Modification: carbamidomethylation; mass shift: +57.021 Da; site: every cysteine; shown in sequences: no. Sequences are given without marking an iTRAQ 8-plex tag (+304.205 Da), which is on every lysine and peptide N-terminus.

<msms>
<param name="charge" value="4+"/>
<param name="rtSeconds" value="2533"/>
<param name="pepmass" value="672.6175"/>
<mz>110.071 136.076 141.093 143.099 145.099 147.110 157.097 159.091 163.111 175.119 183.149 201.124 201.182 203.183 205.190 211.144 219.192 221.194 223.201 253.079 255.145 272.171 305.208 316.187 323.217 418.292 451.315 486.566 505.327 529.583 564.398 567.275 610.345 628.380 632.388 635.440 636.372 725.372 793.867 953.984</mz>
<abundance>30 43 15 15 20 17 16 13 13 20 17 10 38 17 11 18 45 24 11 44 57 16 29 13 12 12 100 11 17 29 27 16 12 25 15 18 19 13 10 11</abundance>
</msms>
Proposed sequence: SIYGNKFEDENFALK
Match probability: 90%
Monoisotopic mass: 2686.4734 Da
Precursor error: -12.1 ppm
Matched intensity: 25%
Bond coverage: 5 of 14
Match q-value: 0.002
Organism: Penaeus vannamei
Precursor neutral mass: 2686.441 Da
Order not shown by the fragments: S1-I2, Y3-K6, F7-F12
Assigned peaks: [(136.076, "immonium Y"), (451.315, "y1"), (505.327, "b2"), (564.398, "y2"), (635.440, "y3"), (636.372, "b6 2+")]

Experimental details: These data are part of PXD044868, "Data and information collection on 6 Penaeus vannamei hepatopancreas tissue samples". In terms of species, the sample is from Penaeus vannamei. Sample details: material: hepatopancreas; treatment: white spot syndrome virus infection; time: 12 h post infection. Cleavage enzyme: trypsin. Spectra were acquired on Q Exactive HF.